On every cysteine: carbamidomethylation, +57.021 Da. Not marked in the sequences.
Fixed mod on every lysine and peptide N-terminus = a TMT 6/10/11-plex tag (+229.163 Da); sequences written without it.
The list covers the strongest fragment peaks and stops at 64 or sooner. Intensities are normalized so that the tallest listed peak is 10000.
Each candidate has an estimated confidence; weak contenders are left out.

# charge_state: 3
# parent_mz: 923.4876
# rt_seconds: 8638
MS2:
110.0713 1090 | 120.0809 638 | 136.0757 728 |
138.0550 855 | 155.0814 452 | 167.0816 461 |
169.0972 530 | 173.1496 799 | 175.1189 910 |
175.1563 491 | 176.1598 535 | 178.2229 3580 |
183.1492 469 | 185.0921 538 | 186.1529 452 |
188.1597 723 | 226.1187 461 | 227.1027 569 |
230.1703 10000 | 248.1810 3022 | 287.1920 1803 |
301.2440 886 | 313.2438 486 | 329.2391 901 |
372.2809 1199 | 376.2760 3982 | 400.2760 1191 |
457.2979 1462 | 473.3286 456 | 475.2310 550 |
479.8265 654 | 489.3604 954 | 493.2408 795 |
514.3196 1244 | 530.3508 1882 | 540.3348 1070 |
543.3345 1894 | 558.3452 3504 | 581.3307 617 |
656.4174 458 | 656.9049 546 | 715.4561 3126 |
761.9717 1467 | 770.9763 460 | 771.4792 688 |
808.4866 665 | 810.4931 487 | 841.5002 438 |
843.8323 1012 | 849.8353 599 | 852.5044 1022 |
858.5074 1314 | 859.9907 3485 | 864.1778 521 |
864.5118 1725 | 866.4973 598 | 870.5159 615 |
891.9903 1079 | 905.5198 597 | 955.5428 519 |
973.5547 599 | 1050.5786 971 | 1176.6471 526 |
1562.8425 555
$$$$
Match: GIGTPPNTT(+79.97)PIKNGS(+79.97)PEIK (0.80) / GIGTPPNT(+79.97)TPIKNGS(+79.97)PEIK (0.20)
These differ only in where the modification sits.
Source protein: Histone-lysine N-methyltransferase NSD2 (Nsd2, Q8BVE8)
Species: Mus musculus
Measured neutral mass: 2767.441 Da
Peaks accounted for for the first candidate: 376.2760 y1 | 489.3604 y2 | 715.4561 y4 | 287.1920 b1 | 400.2760 b2 | 457.2979 b3 | 558.3452 b4 | 866.4973 b7 | 841.5002 y6-H3PO4 | 955.5428 y7-H3PO4 | 656.9049 y8-H3PO4^2+ | 761.9717 y10-H3PO4^2+ | 540.3348 b4-H2O | 1050.5786 b9-H3PO4 | 372.2809 a2 | 530.3508 a4 | 230.1703 cleaved tag

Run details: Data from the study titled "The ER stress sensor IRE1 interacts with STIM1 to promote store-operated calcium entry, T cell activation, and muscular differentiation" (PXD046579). Organism of origin: Mus musculus. Lysis, trypsin digestion, TMT labelling, pooling, Fe-NTA phosphopeptide enrichment; nanoLC C18 180 min gradient on Orbitrap Fusion Lumos, DDA with HCD MS2 in Orbitrap. Sample details: strain: mouse embryonic fibroblasts; material: cells; medium: 25 mM glucose medium; extract: Fe-NTA phosphopeptide enrichment; mixed genotypes: IRE1 knockout and IRE1 knockout with IRE1-HA re-expression. Protease: trypsin. MS2 spectra: HCD, acquired on Orbitrap Fusion Lumos.